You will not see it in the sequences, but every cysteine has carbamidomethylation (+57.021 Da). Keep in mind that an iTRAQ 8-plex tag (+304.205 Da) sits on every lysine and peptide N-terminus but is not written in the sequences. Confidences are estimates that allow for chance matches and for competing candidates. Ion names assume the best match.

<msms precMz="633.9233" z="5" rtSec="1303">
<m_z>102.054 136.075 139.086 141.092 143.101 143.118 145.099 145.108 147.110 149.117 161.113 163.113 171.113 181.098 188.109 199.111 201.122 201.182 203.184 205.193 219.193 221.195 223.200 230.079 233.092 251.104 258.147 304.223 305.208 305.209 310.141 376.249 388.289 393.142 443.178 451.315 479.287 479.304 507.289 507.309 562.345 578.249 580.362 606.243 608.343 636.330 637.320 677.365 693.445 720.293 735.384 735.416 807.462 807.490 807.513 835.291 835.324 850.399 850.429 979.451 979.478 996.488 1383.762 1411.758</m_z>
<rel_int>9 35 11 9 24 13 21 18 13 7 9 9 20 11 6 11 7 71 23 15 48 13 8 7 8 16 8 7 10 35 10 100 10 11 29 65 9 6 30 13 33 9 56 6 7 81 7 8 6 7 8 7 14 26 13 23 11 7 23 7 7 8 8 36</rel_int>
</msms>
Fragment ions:
| m/z | ion |
|---|---|
| 451.315 | y(1) +K |
| 580.362 | y(2) +E |
| 693.445 | y(3) +L |
| 807.490 | y(5) +GG |
| 376.249 | b(1) +A |
| 507.289 | b(2) +M |
| 636.330 | b(3) +E |
| 850.429 | b(5) +VD |
| 979.478 | b(6) +E |
| 1411.758 | b(7) +K |
| 562.345 | y(2)-H2O |
| 479.287 | a(2) |
| 608.343 | a(3) |
| 143.118 | int. IG-CO |
| 171.113 | int. IG |
| 230.079 | int. ND |
| 393.142 | int. DYN |
| 443.178 | int. PTED |
| 606.243 | int. PTEDY |
| 102.054 | imm. E |
| 136.075 | imm. Y |
Candidate: AMEVDEKPTEDYNDIGGLEK
P(correct): 0.99
Formula: C116[13C]21H221N32[15N]3O47S
Mass error: -16.2 ppm
Explained intensity: 51%
Neutral mass: 3164.580 Da

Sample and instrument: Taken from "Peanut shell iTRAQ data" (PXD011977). The analysed material came from Arachis hypogaea. Sample details: run type: fraction series; material: shell; extract: high-pH reversed-phase peptide fraction; itraq channels: mixed treatment conditions. The sample was digested using trypsin. Mass spectrometer: TripleTOF 5600.